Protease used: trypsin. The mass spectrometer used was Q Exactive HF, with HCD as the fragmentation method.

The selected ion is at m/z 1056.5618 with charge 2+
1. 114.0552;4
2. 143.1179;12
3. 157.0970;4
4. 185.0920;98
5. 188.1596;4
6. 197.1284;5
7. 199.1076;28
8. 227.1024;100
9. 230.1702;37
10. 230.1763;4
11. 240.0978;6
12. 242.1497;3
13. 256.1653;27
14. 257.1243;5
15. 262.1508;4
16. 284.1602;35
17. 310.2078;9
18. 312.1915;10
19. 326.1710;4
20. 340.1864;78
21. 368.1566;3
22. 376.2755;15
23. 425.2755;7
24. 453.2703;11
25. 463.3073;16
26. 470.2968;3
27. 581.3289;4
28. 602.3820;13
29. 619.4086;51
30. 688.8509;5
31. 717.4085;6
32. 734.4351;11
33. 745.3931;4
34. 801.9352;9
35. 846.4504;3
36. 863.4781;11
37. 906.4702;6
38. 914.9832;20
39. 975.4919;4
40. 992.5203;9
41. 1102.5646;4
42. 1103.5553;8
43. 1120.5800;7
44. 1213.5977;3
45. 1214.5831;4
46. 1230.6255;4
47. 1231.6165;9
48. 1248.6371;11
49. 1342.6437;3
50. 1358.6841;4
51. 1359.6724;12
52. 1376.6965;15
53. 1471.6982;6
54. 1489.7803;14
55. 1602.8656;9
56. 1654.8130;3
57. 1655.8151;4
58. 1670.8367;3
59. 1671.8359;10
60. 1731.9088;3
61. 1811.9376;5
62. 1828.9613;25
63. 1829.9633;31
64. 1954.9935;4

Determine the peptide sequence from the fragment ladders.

Precursor m/z = 1056.5618, charge = 2+, neutral mass = 2111.109 Da.

Stepping through the y ions from the C-terminus, beginning from water plus a proton (19.018):
y1 376.2755: +357.2577 = K(+229.16)
y2 463.3073: +87.0318 = S
y3 619.4086: +156.1013 = R
y4 734.4351: +115.0265 = D
y5 863.4781: +129.0430 = E
y6 992.5203: +129.0422 = E
y8 1248.6371: +256.1168 = perhaps Q + Q
y9 1376.6965: +128.0594 = Q
y10 1489.7803: +113.0838 = L/I
y11 1602.8656: +113.0853 = L/I
y12 1731.9088: +129.0432 = E
y13 1828.9613: +97.0525 = P
End of the y ladder to MH+: 283.16 = an unread stretch

b series (read from the N-terminus; start 1.007, a proton):
b1 114.0552: +113.0479 = A with the terminal +42.01
b2 185.0920: +71.0368 = A
b3 284.1602: +99.0682 = V

Partial sequence: (+42.01)-AAVPELLQ[256.1168 Da]EEDRSK(+229.16). Mass does not tell L from I, so L stands for either.

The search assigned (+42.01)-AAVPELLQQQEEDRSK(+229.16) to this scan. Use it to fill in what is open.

256.1168 = QQ (calculated 256.117)
Whole peptide: calculated 2111.106 Da, measured 2111.109.

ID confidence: 99%
Ions assigned: 114.0552: b1, 157.0970: a2, 185.0920: b2, 197.1284: int VP, 199.1076: int PE-CO, 227.1024: int PE, 230.1702: tag ion, 242.1497: int LQ, 256.1653: a3, 257.1243: int QQ, 284.1602: b3, 326.1710: int VPE, 340.1864: int PEL, 376.2755: y1, 453.2703: int PELL, 463.3073: y2, 581.3289: int PELLQ, 602.3820: y3-NH3, 619.4086: y3, 688.8509: y9++, 717.4085: y4-NH3, 734.4351: y4, 745.3931: y10++, 801.9352: y11++, 846.4504: y5-NH3, 863.4781: y5, 906.4702: y13-NH3++, 914.9832: y13++, 975.4919: y6-NH3, 992.5203: y6, 1102.5646: y7-H2O, 1230.6255: y8-H2O, 1248.6371: y8, 1358.6841: y9-H2O, 1359.6724: y9-NH3, 1376.6965: y9, 1489.7803: y10, 1602.8656: y11, 1731.9088: y12, 1811.9376: y13-NH3, 1828.9613: y13, 1829.9633: y13 iso1